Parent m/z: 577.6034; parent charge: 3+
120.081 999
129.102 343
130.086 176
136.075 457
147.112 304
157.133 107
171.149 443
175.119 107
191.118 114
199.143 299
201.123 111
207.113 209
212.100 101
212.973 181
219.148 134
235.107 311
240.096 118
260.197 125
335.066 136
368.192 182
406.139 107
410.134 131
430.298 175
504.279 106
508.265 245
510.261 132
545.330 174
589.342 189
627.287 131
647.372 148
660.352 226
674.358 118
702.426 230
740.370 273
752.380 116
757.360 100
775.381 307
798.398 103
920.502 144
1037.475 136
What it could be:
1) VVSNFM[Oxidation]DFDDN[Deamidated]GLLK (99%)
Formula: C76H115N17O27S
Calculated mass: 1729.7869 Da
Bonds covered: 8 of 14
Neutral mass: 1729.788 Da
Order not shown by the fragments: S3-M6, D7-F8, G12-L13
Peak identities:
mz,ion
120.081,imm(F)
129.102,y1-H2O
130.086,y1-NH3
147.112,y1
171.149,a2
199.143,b2
260.197,y2
410.134,int(FM[Oxidation]D)
430.298,y4
545.330,y5
660.352,y6
775.381,y7
1037.475,y9

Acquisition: The sample was prepared from Bos taurus. Experimental condition: strain: German Holstein; material: kidney cortex and medulla; medium: total mixed ration, 15% crude protein. The proteins had been digested by trypsin. Instrument for these spectra: Q Exactive HF.